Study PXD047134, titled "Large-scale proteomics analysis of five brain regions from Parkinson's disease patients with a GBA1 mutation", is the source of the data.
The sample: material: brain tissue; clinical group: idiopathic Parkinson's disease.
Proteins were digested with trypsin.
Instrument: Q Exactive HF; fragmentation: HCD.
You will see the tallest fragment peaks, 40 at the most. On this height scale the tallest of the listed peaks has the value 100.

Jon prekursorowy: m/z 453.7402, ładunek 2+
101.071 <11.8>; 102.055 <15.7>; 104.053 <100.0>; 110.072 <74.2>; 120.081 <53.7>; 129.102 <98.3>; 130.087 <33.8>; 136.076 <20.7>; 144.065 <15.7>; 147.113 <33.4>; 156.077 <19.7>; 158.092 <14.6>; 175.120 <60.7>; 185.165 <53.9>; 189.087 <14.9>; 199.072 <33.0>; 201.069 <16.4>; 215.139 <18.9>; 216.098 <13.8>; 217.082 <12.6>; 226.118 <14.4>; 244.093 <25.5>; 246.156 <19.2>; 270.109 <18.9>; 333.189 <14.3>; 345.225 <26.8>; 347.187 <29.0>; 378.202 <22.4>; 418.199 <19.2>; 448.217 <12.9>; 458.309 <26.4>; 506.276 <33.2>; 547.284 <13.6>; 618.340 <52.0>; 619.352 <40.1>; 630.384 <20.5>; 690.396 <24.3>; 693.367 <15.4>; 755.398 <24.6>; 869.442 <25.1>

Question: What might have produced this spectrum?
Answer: DTALMVTR
ID confidence: 0.99

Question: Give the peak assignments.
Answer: 175.120: y1; 506.276: y4; 690.396: y6; 217.082: b2; 158.092: y1-NH3; 199.072: b2-H2O; 270.109: b3-H2O; 189.087: a2; 104.053: imm(M)

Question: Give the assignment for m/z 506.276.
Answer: The peak at m/z 506.276 comes from y4, that is, the last 4 residues (MVTR), charge 1+.

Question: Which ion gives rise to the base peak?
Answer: At m/z 104.053: imm(M), corresponding to the immonium ion of methionine.